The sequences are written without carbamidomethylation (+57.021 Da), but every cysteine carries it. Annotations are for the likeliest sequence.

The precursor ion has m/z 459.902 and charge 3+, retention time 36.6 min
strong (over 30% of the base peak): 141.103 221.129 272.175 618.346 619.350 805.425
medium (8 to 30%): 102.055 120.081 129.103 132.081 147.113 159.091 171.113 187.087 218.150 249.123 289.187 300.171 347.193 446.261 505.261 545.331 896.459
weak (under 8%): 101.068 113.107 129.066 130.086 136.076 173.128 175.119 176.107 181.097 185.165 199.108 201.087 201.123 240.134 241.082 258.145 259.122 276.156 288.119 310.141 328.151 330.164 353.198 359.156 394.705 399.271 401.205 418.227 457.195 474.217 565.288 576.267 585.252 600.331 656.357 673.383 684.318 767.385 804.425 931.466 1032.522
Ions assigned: 147.113 = y1+; 276.156 = y2+; 347.193 = y3+; 446.261 = y4+; 545.331 = y5+; 673.383 = y6+; 931.466 = y8+; 1032.522 = y9+; 565.288 = y10++; 249.123 = b2+; 576.267 = b5+; 129.103 = y1-H2O+; 130.086 = y1-NH3+; 258.145 = y2-H2O+; 330.164 = y3-NH3+; 656.357 = y6-NH3+; 221.129 = a2+; 310.141 = int. PTE-H2O; 328.151 = int. PTE; 457.195 = int. PTEE; 585.252 = int. PTEEQ; 684.318 = int. PTEEQV; 102.055 = E immonium; 120.081 = F immonium
Peptide: TFPTEEQVVAEK
Confidence: 99%
Modifications: none
Share of listed intensity explained: 33%
Bond coverage: 10 of 11
Protein match: Uncharacterized protein (SMACR_08579, A0A8S8ZXX0)
Position in protein: 95-106
Apparently also in the isolation window: LWLSEAAK (2+), giving 218.150 = y2+; 289.187 = y3+; 300.171 = b2+; 418.227 = y4+; 505.261 = y5+; 618.346 = y6+; 804.425 = y7+

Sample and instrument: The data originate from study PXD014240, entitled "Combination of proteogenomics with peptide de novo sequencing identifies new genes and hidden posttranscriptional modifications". The sample originates from Sordaria macrospora. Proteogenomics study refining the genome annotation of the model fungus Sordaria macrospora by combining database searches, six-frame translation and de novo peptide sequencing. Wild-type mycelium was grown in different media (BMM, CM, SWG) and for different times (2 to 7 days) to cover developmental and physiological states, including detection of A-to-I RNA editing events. Proteins were proteolysed with trypsin.